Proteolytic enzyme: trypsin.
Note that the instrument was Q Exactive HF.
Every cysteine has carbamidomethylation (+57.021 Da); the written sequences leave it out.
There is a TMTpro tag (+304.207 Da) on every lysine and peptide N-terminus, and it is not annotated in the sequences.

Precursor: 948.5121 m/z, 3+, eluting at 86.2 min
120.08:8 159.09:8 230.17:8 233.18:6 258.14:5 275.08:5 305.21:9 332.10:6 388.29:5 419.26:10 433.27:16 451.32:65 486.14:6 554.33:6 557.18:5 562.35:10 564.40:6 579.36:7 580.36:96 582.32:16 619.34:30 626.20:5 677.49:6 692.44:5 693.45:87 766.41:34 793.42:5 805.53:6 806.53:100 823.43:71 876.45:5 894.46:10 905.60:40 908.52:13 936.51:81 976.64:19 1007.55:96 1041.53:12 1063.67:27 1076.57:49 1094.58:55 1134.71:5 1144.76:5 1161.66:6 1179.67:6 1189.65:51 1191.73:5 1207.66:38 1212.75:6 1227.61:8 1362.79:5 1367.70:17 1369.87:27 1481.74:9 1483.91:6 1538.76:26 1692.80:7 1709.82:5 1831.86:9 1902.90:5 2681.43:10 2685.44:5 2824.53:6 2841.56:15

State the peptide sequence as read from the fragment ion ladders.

Precursor: m/z 948.5121; charge: 3+; neutral mass: 2842.514 Da.

Here is the y series, read from the C-terminus and starting from water plus a proton (19.018):
y1 451.32: +432.30 = K(+304.21)
y2 580.36: +129.04 = E
y3 693.45: +113.09 = L/I
y4 806.53: +113.08 = L/I
y5 905.60: +99.07 = V
y6 976.64: +71.04 = A
y7 1063.67: +87.03 = S
y8 1134.71: +71.04 = A
y9 1191.73: +57.02 = G
y(n) 1362.79: +171.06 = a gap that may be G + N (this step gives no order)
From the final y ion to the full peptide (MH+): 1480.73 = a gap of unknown composition

Reading the b ions from the N-terminus, with a proton (1.007) as the start:
b1 433.27: +432.26 = Q with the terminal +304.21
b(n) 619.34: +186.07 = a gap that may be W, or A + D, or E + G (this step gives no order)
b(n) 766.41: +147.07 = F
b(n) 823.43: +57.02 = G
b(n) 936.51: +113.08 = L/I
b(n) 1007.55: +71.04 = A
b(n) 1094.58: +87.03 = S
b(n) 1207.66: +113.08 = L/I
b(n) 1367.70: +160.04 = C(+57.02)
b(n) 1481.74: +114.04 = N
b(n) 1538.76: +57.02 = G
b(n) 1709.82: +171.06 = a gap that may be G + N (this step gives no order)

Given the precursor mass, the b ion at 1538.76 and the y ion at 1191.73 break bonds that are 114.04 apart: maybe N, or G + G

Sequence with mass gaps: Q<gap 186.07>FGLASLCNG<gap 114.04>GASAVLLEK. L is written for L/I.

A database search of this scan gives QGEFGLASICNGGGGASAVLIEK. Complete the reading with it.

186.07: GE, 186.064 by calculation
114.04: GG, 114.043 by calculation
Whole peptide: calculated 2842.514 Da, measured 2842.514.

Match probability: 99%
Fragment annotation: 451.32 y1, 580.36 y2, 693.45 y3, 806.53 y4, 905.60 y5, 976.64 y6, 1063.67 y7, 1134.71 y8, 1191.73 y9, 1362.79 y12, 433.27 b1, 619.34 b3, 766.41 b4, 823.43 b5, 936.51 b6, 1007.55 b7, 1094.58 b8, 1207.66 b9, 1367.70 b10, 1481.74 b11, 1538.76 b12, 1709.82 b15, 562.35 y2-H2O, 1076.57 b8-H2O, 1189.65 b9-H2O, 1692.80 b15-NH3, 908.52 a6, 1179.67 a9, 258.14 internal SAV, 275.08 internal CN, 332.10 internal CNG, 120.08 imm F, 305.21 whole tag